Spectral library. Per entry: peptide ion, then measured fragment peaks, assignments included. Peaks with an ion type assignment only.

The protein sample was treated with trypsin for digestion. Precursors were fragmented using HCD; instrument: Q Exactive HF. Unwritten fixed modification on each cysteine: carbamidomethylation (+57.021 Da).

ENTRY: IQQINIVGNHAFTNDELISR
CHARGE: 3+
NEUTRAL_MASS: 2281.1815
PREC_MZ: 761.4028
| Peak m/z | INTENSITY | assignment |
| ---: | ---: | ---: |
| 1094.548 | 999 | y9 |
| 1165.583 | 839 | y10 |
| 242.150 | 782 | b2 |
| 1473.709 | 643 | y13 |
| 947.481 | 610 | y8 |
| 1012.520 | 468 | y18-17^2+ |
| 617.362 | 440 | y5 |
| 786.891 | 410 | y14^2+ |
| 370.208 | 396 | b3 |
| 900.457 | 377 | y16^2+ |
| 228.134 | 370 | internal IN |
| 1302.646 | 310 | y11 |
| 225.123 | 306 | b2-17 |
| 737.357 | 288 | y13^2+ |
| 956.997 | 285 | y17^2+ |
| 651.826 | 253 | y11^2+ |
| 1572.789 | 252 | y14 |
| 846.435 | 238 | y7 |
| 1021.028 | 223 | y18^2+ |
| 200.140 | 217 | internal IN-28 |
| 1012.029 | 190 | y18-18^2+ |
| 488.319 | 176 | y4 |
| 214.155 | 172 | a2 |
| 580.308 | 163 | b5-17 |
| 892.444 | 162 | y16-17^2+ 13C |
| 257.125 | 160 | internal QQ |
| 262.151 | 158 | y2 |
| 209.104 | 158 | internal HA |
| 175.119 | 150 | y1 |
| 843.430 | 149 | y15^2+ |
| 356.192 | 145 | internal QIN |
| 891.941 | 136 | y16-17^2+ |
| 1076.542 | 132 | y9-18 |
| 778.883 | 124 | y14-17^2+ 13C |
| 353.180 | 122 | b3-17 |
| 1416.694 | 122 | y12 |
| 778.379 | 119 | y14-17^2+ |
| 1456.681 | 115 | y13-17 |
| 732.384 | 111 | y6 |
| 341.217 | 98 | internal INI |
| 728.844 | 95 | y13-17^2+ |
//
Match probability: 0.99

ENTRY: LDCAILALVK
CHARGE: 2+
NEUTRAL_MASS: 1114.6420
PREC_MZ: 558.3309
| Peak m/z | INTENSITY | assignment |
| ---: | ---: | ---: |
| 86.097 | 999 | imm L/I |
| 201.124 | 131 | a2 |
| 147.113 | 116 | y1 |
| 129.103 | 116 | y1-18 |
| 133.043 | 107 | imm C(cam) |
| 543.385 | 101 | y5 |
| 298.212 | 94 | internal AIL |
| 84.082 | 90 | imm K-17 |
| 185.129 | 83 | internal AI |
| 246.181 | 81 | y2 |
| 430.304 | 81 | y4 |
| 229.119 | 70 | b2 |
| 232.075 | 42 | internal CA |
| 727.507 | 41 | y7 |
| 130.086 | 38 | y1-17 |
| 227.176 | 36 | internal IL |
| 345.157 | 36 | internal CAI |
| 656.469 | 34 | y6 |
| 369.249 | 30 | internal AILA |
| 199.180 | 30 | internal IL-28 |
| 359.267 | 29 | y3 |
| 157.133 | 27 | internal AI-28 |
| 887.536 | 26 | y8 |
//
Match probability: 0.99

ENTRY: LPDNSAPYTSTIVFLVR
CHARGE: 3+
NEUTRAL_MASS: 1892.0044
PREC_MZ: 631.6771
| Peak m/z | INTENSITY | assignment |
| ---: | ---: | ---: |
| 633.408 | 999 | y5 |
| 534.341 | 701 | y4 |
| 746.494 | 398 | y6 |
| 598.284 | 331 | b6 |
| 175.119 | 280 | y1 |
| 639.870 | 268 | y11-18^2+ 13C |
| 847.543 | 221 | y7 |
| 639.370 | 212 | y11-18^2+ |
| 934.578 | 196 | y8 |
| 858.400 | 188 | b8 |
| 580.274 | 167 | b6-18 |
| 136.076 | 158 | imm Y |
| 1129.520 | 124 | b11-18 |
| 327.131 | 123 | internal PDN |
| 344.160 | 121 | internal PYT-18 |
| 485.200 | 114 | internal PDNSA |
| 185.165 | 103 | internal IV-28 |
| 1028.470 | 99 | b10-18 |
| 274.186 | 64 | y2 |
| 387.271 | 62 | y3 |
| 215.139 | 58 | internal TI |
| 362.171 | 56 | internal PYT |
| 257.162 | 56 | y2-17 |
| 695.338 | 50 | b7 |
| 360.228 | 49 | internal IVF |
| 247.144 | 48 | internal VF |
| 213.088 | 46 | internal PD |
| 581.263 | 46 | b6-17 |
| 261.159 | 44 | internal FL |
| 570.291 | 44 | a6 |
| 841.373 | 44 | b8-17 |
| 942.425 | 42 | b9-17 |
| 213.160 | 40 | internal IV |
| 183.149 | 40 | a2 |
| 187.144 | 39 | internal TI-28 |
//
Match probability: 0.98

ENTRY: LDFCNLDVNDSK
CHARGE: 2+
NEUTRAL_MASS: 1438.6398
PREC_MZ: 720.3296
| Peak m/z | INTENSITY | assignment |
| ---: | ---: | ---: |
| 120.081 | 999 | imm F |
| 677.309 | 362 | y6 |
| 463.214 | 324 | y4 |
| 234.145 | 291 | y2 |
| 229.118 | 286 | b2 |
| 904.436 | 282 | y8 |
| 562.283 | 250 | y5 |
| 790.393 | 210 | y7 |
| 129.102 | 187 | y1-18 |
| 1064.466 | 175 | y9 |
| 133.043 | 147 | imm C(cam) |
| 201.123 | 142 | a2 |
| 308.106 | 130 | internal FC |
| 235.107 | 110 | internal DF-28 |
| 186.124 | 104 | internal VN-28 |
| 349.172 | 103 | y3 |
| 147.112 | 100 | y1 |
| 275.080 | 87 | internal CN |
| 343.162 | 79 | internal NLD |
| 228.134 | 76 | internal NL |
| 376.184 | 67 | b3 |
| 130.086 | 67 | y1-17 |
| 388.165 | 64 | internal CNL |
| 887.408 | 64 | y8-17 |
| 650.260 | 58 | b5 |
| 216.134 | 54 | y2-18 |
| 1327.551 | 51 | y11 13C |
| 263.102 | 51 | internal DF |
| 1326.554 | 49 | y11 |
| 200.139 | 48 | internal NL-28 |
| 633.231 | 43 | b5-17 |
| 422.152 | 43 | internal FCN |
| 214.119 | 43 | internal VN |
| 532.738 | 41 | y9^2+ |
| 503.190 | 41 | internal CNLD |
| 280.111 | 41 | internal FC-28 |
| 446.187 | 40 | y4-17 |
| 329.145 | 38 | internal DVN |
//
Match probability: 0.99